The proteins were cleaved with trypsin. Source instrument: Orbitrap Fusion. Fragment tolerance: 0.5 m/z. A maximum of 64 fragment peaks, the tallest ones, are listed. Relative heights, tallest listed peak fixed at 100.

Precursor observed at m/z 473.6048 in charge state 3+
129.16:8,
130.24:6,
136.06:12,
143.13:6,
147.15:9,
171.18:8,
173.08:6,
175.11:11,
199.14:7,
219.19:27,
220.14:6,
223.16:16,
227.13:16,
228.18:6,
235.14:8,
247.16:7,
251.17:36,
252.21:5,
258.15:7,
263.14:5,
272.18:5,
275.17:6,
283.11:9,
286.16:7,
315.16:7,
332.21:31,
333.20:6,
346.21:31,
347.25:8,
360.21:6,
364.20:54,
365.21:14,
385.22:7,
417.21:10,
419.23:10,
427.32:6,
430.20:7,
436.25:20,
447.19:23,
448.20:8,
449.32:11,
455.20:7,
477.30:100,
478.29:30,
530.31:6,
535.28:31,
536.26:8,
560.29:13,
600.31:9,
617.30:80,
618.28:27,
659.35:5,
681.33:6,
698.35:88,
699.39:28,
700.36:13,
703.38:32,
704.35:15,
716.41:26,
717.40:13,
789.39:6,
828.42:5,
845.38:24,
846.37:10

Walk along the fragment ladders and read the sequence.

Precursor m/z 473.6048 at 3+ works out to 1417.793 Da neutral mass.

y series, read from the C-terminus, starting from water plus a proton (19.018):
y1 147.15: +128.13 = K/Q
y2 275.17: +128.02 = K/Q
y3 332.21: +57.04 = G
y4 447.19: +114.98 = D
y5 560.29: +113.10 = L/I
y6 617.30: +57.01 = G
y7 716.41: +99.11 = V
y8 845.38: +128.97 = E
Difference between MH+ and the last y ion: 573.42 = an open gap

b ladder as read from the N-terminus, with a proton (1.007) as the base:
b2 251.17: +250.16 = possibly H + L/I, or S + Y
b3 364.20: +113.03 = L/I
b4 477.30: +113.10 = L/I
b6 703.38: +226.08 = possibly E + P, or L/I + L/I

Joining the ladders at b 477.30 and y 845.38: 97.13 = P

Combined: <250.16>LLPEVGLDG(K/Q)(K/Q). These steps give only the mass of each gap. L is written for L/I.

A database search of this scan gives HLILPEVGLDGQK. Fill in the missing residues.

Gap 250.16 -> HL (250.143)
Total: 1417.793 Da calculated, 1417.793 Da from the precursor.

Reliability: firm, 99%
Peaks accounted for:
| m/z | ion |
|---|---|
| 147.15 | y1 |
| 223.16 | a2 |
| 251.17 | b2 |
| 258.15 | y2-NH3 |
| 275.17 | y2 |
| 315.16 | y3-NH3 |
| 332.21 | y3 |
| 346.21 | b3-H2O |
| 364.20 | b3 |
| 365.21 | b3 13C |
| 447.19 | y4 |
| 448.20 | y4 13C |
| 449.32 | a4 |
| 477.30 | b4 |
| 478.29 | b4 13C |
| 535.28 | b10-H2O++ |
| 560.29 | y5 |
| 600.31 | y6-NH3 |
| 617.30 | y6 |
| 618.28 | y6 13C |
| 703.38 | b6 |
| 704.35 | b6 13C |
| 716.41 | y7 |
| 717.40 | y7 13C |
| 828.42 | y8-NH3 |
| 845.38 | y8 |
| 846.37 | y8 13C |